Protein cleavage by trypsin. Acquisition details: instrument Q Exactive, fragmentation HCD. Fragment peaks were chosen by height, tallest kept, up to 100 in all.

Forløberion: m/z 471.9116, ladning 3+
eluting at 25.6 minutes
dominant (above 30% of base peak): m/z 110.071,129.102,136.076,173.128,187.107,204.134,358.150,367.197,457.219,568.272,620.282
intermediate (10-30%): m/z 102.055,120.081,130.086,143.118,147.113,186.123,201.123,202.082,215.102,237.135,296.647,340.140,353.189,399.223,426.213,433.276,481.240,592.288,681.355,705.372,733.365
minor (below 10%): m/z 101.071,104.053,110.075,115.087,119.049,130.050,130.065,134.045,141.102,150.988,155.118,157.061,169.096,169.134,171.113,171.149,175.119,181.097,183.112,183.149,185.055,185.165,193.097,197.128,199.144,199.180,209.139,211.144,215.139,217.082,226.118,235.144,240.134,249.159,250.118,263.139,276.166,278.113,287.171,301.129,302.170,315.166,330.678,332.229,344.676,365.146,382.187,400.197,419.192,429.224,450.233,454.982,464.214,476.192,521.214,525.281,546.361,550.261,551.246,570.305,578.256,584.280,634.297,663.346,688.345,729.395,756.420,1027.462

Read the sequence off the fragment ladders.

The precursor is at m/z 471.9116, its charge is 3+, and its neutral mass is 1412.713 Da.

Reading the y ions from the C-terminus, with water plus a proton (19.018) as the start:
y1 147.113: +128.095 = K
y2 204.134: +57.021 = G
y3 367.197: +163.063 = Y
y4 481.240: +114.043 = N
y5 568.272: +87.032 = S
y6 681.355: +113.083 = L/I
Going from the last y ion to the whole peptide (MH+): 732.37 = unidentified residues

Start at 1.007 (a proton) and follow the b series from the N-terminus:
b? 358.150: +357.143 = unidentified residues
b? 457.219: +99.069 = V
b? 620.282: +163.063 = Y
b? 733.365: +113.083 = L/I

That gives (357.143 Da)VYLLSNYGK; these steps do not settle the rest. Each L may be isoleucine.

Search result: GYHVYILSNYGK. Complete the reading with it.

357.143: GYH, 357.144 by calculation
The peptide's calculated mass is 1412.709 Da.

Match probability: 99%
Interpreted peaks:
110.071,Imm-H
129.102,y(1)-H2O+
130.086,y(1)-NH3+
136.076,Imm-Y
147.113,y(1)+
173.128,int. LS-CO
183.112,int. LS-H2O
186.123,y(2)-H2O+
187.107,y(2)-NH3+
193.097,a(2)+
201.123,int. LS
202.082,int. SN
204.134,y(2)+
209.139,int. HV-CO
235.144,int. VY-CO
237.135,int. HV
250.118,int. NY-CO
263.139,int. VY
278.113,int. NY
301.129,int. YH
315.166,int. LSN
340.140,b(3)-H2O+
358.150,b(3)+
365.146,int. SNY
367.197,y(3)+
400.197,int. YHV
429.224,a(4)+
457.219,b(4)+
464.214,y(4)-NH3+
481.240,y(4)+
550.261,y(5)-H2O+
551.246,y(5)-NH3+
568.272,y(5)+
592.288,a(5)+
620.282,b(5)+
663.346,y(6)-H2O+
681.355,y(6)+
705.372,a(6)+
733.365,b(6)+